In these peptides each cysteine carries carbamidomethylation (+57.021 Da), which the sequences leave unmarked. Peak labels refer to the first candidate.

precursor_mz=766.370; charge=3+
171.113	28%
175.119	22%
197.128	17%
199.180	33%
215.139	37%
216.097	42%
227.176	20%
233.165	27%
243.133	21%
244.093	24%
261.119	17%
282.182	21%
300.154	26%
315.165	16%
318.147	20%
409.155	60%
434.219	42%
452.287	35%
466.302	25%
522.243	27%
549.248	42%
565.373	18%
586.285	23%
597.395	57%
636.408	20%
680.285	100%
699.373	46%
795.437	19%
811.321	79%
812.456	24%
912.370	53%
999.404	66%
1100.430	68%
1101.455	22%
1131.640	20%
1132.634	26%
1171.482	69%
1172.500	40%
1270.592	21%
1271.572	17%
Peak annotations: 171.113 [internal VA], 175.119 [y1], 197.128 [internal TL-H2O], 199.180 [internal LL-CO], 215.139 [internal TL], 216.097 [a3], 227.176 [internal LL], 244.093 [b3], 315.165 [internal SQV], 434.219 [y3], 549.248 [y4], 586.285 [b6], 680.285 [y5], 699.373 [b7], 795.437 [b8-NH3], 811.321 [y6], 812.456 [b8], 912.370 [y7], 999.404 [y8], 1100.430 [y9], 1171.482 [y10], 1172.500 [y10 isotope], 1270.592 [y11]
Matches:
* AGDQTLLISQVATSTMMDVCR [99%]
PTMs: only the fixed ones | Molecular formula: C93H161N27O34S3 | Protein match: TELO2-interacting protein 1 homolog (TTI1, O43156) | Neutral mass: 2296.088 Da

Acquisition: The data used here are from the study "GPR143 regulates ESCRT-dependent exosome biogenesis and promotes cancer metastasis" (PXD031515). The sample originates from Homo sapiens. Acquisition instrument: Q Exactive.